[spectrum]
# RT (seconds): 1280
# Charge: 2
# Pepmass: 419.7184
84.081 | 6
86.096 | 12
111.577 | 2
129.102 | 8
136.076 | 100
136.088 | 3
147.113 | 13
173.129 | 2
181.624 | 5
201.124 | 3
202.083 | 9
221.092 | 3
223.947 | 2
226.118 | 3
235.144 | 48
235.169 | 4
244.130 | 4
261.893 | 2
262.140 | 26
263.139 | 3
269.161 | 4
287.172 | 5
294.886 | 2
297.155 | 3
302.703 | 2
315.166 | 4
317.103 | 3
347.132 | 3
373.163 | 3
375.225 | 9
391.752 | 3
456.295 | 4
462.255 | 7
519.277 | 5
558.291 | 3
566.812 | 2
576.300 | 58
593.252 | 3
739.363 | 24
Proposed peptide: VYGGSLDK
Conf.: high, 99%
Formula: C37H59N9O13 | Calculated monoisotopic mass: 837.4232 Da | Error: -1.2 ppm | Intensity explained: 85% | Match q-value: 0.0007 | Precursor neutral mass: 837.422 Da | Residues whose order the peaks leave open: none
Matched peaks: 84.08 immonium K-NH3 | 86.10 immonium L/I | 129.10 y1-H2O | 136.08 immonium Y | 147.11 y1 | 173.13 int. SL-CO | 201.12 int. SL | 202.08 int. GGS | 221.09 int. YG | 235.14 a2 | 244.13 y2-H2O | 262.14 y2 | 263.14 b2 | 315.17 int. GGSL | 375.23 y3 | 462.26 y4 | 519.28 y5 | 558.29 y6-H2O | 576.30 y6 | 739.36 y7

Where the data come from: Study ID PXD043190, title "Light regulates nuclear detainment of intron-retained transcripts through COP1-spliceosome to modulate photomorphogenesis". Sample species: Arabidopsis thaliana. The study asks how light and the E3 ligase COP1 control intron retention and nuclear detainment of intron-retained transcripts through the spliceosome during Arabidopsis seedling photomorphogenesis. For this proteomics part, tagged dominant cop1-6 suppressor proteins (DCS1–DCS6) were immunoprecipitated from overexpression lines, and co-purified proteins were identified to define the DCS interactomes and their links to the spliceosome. Experimental condition: genotype: DCS1 overexpression (YFP tag); treatment: immunoprecipitation bait DCS1 (YFP tag). The protease used was trypsin. The mass spectrometer used was Orbitrap Fusion, with HCD as the fragmentation method.